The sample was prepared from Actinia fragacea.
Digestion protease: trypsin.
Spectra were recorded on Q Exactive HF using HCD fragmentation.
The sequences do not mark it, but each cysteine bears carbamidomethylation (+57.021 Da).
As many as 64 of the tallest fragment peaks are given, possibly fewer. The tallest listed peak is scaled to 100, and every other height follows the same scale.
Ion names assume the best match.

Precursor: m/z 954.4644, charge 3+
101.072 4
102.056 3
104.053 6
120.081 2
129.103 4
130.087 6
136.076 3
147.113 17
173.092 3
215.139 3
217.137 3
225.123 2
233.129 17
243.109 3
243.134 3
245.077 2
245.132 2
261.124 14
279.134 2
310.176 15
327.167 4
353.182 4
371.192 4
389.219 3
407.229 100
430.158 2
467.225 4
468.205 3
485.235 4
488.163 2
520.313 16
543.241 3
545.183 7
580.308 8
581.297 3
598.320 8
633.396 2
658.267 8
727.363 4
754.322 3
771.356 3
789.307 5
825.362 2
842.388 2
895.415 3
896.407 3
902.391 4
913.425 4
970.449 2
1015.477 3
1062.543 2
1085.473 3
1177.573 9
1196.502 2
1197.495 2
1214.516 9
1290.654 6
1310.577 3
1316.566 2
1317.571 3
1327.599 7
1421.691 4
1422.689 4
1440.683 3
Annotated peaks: 147.11 y1 +K | 310.18 y2 +Y | 407.23 y3 +P | 520.31 y4 +I | 633.40 y5 +L | 1062.54 y9 | 1177.57 y10 +D | 1290.65 y11 +L | 1421.69 y12 +M | 243.13 b2 +EL | 371.19 b3 +Q | 485.24 b4 +N | 598.32 b5 +L | 727.36 b6 +E | 842.39 b7 +D | 913.43 b8 +A | 970.45 b9 +G | 1085.47 b10 +D | 1214.52 b11 +E | 1327.60 b12 +L | 1440.68 b13 +L | 129.10 y1-H2O | 130.09 y1-NH3 | 389.22 y3-H2O | 225.12 b2-H2O | 353.18 b3-H2O | 467.23 b4-H2O | 468.21 b4-NH3 | 580.31 b5-H2O | 581.30 b5-NH3 | 825.36 b7-NH3 | 895.42 b8-H2O | 896.41 b8-NH3 | 1196.50 b11-H2O | 1197.50 b11-NH3 | 1310.58 b12-NH3 | 102.06 a1 | 215.14 a2 | 217.14 int. LM-CO | 233.13 int. PY-CO | 243.11 int. QN | 245.08 int. ED | 245.13 int. LM | 261.12 int. PY | 430.16 int. DENA | 101.07 imm Q | 104.05 imm M | 136.08 imm Y | 1422.69 y12 13C
Ranking:
* ELQNLEDAGDELLMLDDENALIPYK: 0.99
Chemical formula: C124H197N29O46S
Error: +0.9 ppm
Matched intensity: 87%
Backbone bonds with an ion: 20 of 24
Precursor neutral mass: 2860.371 Da